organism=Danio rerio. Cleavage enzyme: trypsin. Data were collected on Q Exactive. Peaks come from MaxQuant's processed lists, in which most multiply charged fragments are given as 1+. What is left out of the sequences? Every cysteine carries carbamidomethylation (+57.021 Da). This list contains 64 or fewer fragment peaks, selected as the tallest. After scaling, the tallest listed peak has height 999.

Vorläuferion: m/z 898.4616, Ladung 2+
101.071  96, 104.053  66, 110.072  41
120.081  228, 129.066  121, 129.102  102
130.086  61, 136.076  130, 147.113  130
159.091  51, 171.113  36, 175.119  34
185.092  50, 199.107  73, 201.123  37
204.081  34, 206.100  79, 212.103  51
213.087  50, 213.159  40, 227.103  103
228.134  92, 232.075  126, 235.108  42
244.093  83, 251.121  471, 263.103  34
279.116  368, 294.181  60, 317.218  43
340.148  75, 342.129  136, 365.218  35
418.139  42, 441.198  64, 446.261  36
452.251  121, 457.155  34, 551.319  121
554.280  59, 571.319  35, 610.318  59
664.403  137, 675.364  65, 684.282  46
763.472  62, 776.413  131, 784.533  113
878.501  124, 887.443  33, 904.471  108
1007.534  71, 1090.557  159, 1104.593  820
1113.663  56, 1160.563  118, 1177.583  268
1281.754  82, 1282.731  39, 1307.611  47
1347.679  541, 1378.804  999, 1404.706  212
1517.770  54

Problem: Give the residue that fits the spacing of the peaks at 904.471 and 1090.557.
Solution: Here the gap is 186.086, a match for tryptophan (W) with its residue mass of 186.079.

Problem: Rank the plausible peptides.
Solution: MFIGGLSWQTTQEGLK
Confidence in the match: fairly confident, 90%

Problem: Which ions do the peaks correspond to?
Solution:
ion	m/z
y1 +K	147.11
y3 +GL	317.22
y4 +E	446.26
y6 +TQ	675.36
y7 +T	776.41
y8 +Q	904.47
y9 +W	1090.56
y10 +S	1177.58
y12 +GL	1347.68
y13 +G	1404.71
b2 +MF	279.12
y1-H2O	129.10
y1-NH3	130.09
y8-NH3	887.44
y10-NH3	1160.56
a2	251.12
internal-IGG	228.13
immonium Q	101.07
immonium M	104.05
immonium F	120.08
immonium W	159.09